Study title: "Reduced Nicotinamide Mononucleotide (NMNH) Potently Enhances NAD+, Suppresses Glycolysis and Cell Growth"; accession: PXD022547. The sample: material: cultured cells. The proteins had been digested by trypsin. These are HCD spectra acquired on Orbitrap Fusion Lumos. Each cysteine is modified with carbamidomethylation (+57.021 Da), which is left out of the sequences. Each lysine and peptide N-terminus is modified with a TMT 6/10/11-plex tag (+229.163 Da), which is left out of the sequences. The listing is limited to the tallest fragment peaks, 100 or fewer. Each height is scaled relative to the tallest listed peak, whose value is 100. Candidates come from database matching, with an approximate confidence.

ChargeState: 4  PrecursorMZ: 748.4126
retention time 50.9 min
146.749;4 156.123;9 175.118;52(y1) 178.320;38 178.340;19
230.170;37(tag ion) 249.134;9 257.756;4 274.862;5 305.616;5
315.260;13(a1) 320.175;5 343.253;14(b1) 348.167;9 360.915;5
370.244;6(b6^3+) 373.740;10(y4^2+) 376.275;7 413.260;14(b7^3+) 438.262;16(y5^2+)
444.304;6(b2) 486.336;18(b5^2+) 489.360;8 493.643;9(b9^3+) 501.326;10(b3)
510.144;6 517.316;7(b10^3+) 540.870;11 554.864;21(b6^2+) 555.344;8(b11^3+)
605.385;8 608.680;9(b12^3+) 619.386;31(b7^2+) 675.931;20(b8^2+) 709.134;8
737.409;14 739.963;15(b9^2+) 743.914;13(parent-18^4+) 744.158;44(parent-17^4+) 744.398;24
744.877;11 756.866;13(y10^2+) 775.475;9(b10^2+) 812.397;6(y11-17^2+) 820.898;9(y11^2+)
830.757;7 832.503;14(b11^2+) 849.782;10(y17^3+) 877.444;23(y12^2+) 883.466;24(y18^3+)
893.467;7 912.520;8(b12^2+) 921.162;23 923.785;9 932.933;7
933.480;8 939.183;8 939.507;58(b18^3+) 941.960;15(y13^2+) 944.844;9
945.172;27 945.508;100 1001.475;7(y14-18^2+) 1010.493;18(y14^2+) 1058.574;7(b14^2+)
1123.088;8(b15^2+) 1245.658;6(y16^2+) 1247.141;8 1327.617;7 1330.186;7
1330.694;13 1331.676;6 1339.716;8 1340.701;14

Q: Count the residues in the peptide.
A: It has 19 residues.

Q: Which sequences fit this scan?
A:
- LTGIKHELQANCYEEVKDR, 0.99

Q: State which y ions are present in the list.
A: y1, y4, y5, y10, y11, y12, y13, y14, y16, y17 and y18.

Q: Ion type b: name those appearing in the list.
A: b1, b2, b3, b5, b6, b7, b8, b9, b10, b11, b12, b14, b15 and b18.

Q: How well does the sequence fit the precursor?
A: The mass error is -1.7 ppm, as the calculated m/z is 748.4139.

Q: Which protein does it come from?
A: Cofilin-1 (CFL1, P23528), residues 128 to 146.